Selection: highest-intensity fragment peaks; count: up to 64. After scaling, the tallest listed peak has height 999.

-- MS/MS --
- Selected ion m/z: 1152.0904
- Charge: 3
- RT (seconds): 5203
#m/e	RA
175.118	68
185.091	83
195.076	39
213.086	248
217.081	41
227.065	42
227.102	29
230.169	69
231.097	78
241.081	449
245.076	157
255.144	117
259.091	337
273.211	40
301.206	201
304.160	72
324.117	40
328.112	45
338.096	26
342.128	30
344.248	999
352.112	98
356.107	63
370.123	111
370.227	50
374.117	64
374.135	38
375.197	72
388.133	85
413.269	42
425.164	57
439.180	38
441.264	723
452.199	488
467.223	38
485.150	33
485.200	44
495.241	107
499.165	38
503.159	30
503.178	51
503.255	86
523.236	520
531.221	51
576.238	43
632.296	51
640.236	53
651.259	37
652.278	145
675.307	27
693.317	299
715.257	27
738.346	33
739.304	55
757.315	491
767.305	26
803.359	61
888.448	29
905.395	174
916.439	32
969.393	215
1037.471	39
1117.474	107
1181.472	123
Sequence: [TMT6plex]-AC[Trioxidation]AEDDDEEDEEEEEEEPDPDPEM[Oxidation]EHV
P(correct): 0.40
Other candidates: -
Measured neutral mass: 3453.249 Da
Peak annotations: 523.236 b3, 757.315 y6, 452.199 b2, 693.317 y6-CH4SO, 969.393 y8, 301.206 b1, 905.395 y8-CH4SO, 652.278 b4, 1181.472 y10, 255.144 y2, 370.123 EEE-H2O internal, 1117.474 y10-CH4SO, 495.241 a3, 388.133 EEE internal, 230.169 intact tag, 374.117 DEE internal, 356.107 DEE-H2O internal, 425.164 PDPD internal, 739.304 y6-H2O, 640.236 PEM[Oxidation]EH internal, 531.221 y4, 503.178 PEM[Oxidation]E internal, 328.112 DPD internal, 485.200 y8++, 324.117 EPD-H2O internal, 273.211 a1, 439.180 EPDP internal, 467.223 y4-CH4SO, 374.135 PEM[Oxidation] internal, 651.259 PDPDPE internal, 342.128 EPD internal, 503.159 EEDE internal, 715.257 PDPEM[Oxidation]E internal, 767.305 b5

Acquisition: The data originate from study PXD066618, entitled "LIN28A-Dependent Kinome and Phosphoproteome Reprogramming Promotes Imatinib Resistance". The sample under study is from Homo sapiens. The sample: material: cells; medium: IMDM with GlutaMAX and 10% fetal bovine serum; extract: pSer/pThr phosphopeptides (Ti4+-IMAC). Digestion: trypsin. The instrument was Q Exactive Plus, and the fragmentation method was HCD.